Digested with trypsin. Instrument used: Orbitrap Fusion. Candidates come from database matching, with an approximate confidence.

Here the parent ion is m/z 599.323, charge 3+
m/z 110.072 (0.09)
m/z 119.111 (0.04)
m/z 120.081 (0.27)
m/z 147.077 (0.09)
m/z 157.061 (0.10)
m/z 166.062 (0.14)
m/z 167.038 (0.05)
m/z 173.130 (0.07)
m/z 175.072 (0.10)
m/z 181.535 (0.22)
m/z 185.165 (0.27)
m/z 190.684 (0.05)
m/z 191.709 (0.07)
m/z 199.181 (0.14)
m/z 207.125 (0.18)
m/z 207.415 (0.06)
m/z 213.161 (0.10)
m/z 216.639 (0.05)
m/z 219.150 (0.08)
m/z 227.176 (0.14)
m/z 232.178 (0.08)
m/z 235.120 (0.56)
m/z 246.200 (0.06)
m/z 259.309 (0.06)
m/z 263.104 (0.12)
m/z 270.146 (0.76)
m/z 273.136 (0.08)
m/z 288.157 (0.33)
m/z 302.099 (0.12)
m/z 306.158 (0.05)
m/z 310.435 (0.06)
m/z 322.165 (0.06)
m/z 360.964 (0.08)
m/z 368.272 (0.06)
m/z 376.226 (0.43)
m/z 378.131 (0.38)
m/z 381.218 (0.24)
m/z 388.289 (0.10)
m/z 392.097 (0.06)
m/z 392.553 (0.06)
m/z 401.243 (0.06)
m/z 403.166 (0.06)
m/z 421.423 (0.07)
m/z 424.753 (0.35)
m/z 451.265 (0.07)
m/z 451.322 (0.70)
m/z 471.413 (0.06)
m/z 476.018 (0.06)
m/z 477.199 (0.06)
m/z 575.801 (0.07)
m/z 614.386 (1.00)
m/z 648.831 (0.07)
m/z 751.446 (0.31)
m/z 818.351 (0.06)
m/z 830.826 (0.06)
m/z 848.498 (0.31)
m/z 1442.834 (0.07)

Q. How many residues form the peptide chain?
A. The peptide has 13 residues.

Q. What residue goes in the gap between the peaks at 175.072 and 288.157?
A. Observed difference: 113.085. Matching residue: leucine or isoleucine (L/I). Residue mass: 113.084.

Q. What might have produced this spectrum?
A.
  SSILVFDDAPHYK[TMTpro] (prob. 0.99)

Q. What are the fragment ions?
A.
imm. H 110.07
imm. F 120.08
a2 147.08
b2-H2O 157.06
b2 175.07
int LV-CO 185.17
int IL-CO 199.18
int PH-CO 207.13
int LV 213.16
int IL 227.18
int PH 235.12
int FD 263.10
b3-H2O 270.15
b3 288.16
int DDA 302.10
int APH 306.16
y3++ 376.23
int FDD 378.13
b4 401.24
y4++ 424.75
y1 451.32
int VFDD 477.20
y2 614.39
y8++ 648.83
y3 751.45
y4 848.50

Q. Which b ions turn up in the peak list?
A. b2, b3 and b4.

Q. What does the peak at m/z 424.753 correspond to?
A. At m/z 424.753 the ion is y4++, which denotes the last 4 residues (PHYK), charge 2+.

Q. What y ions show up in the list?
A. y1, y2, y3, y4 and y8.

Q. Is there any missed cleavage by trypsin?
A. No missed sites.